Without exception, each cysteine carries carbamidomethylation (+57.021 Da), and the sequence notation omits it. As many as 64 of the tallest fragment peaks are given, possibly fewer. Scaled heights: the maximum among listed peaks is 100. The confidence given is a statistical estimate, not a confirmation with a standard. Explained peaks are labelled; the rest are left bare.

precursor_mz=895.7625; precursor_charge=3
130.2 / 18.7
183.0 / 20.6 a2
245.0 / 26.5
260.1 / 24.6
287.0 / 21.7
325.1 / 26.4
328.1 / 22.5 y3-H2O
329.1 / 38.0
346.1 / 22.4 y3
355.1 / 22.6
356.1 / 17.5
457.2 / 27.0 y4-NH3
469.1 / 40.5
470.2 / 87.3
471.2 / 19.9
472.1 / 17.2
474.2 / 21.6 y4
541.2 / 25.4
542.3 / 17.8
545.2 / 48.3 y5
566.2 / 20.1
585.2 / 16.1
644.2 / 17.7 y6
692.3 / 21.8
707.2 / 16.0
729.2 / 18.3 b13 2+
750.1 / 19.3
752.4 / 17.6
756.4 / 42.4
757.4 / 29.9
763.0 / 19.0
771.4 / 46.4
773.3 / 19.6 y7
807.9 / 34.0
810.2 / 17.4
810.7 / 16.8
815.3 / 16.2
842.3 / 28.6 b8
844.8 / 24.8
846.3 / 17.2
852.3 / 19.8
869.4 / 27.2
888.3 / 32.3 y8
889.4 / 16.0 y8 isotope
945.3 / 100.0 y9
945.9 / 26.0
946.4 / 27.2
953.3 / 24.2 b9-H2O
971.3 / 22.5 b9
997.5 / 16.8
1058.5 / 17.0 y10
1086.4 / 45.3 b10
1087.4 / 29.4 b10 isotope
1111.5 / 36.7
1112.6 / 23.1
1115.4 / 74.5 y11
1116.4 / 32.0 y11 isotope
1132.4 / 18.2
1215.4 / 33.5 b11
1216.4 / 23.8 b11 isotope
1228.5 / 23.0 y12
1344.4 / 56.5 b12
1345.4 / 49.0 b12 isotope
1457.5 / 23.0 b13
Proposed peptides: {"LPVSSNEDEDEELIGIGDEVAQQAK": 0.99}
Formula: C112H181N29O47; Monoisotopic mass: 2684.2665 Da; Mass error: -0.3 ppm; Explained intensity: 47%; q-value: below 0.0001

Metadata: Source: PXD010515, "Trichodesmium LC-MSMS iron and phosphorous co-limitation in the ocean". organism=Trichodesmium erythraeum IMS101. Conditions of this sample: strain: IMS101. The proteins underwent trypsin digestion. The measurements were made on Orbitrap Fusion. Fragment masses are of low resolution, good to about 0.5 m/z.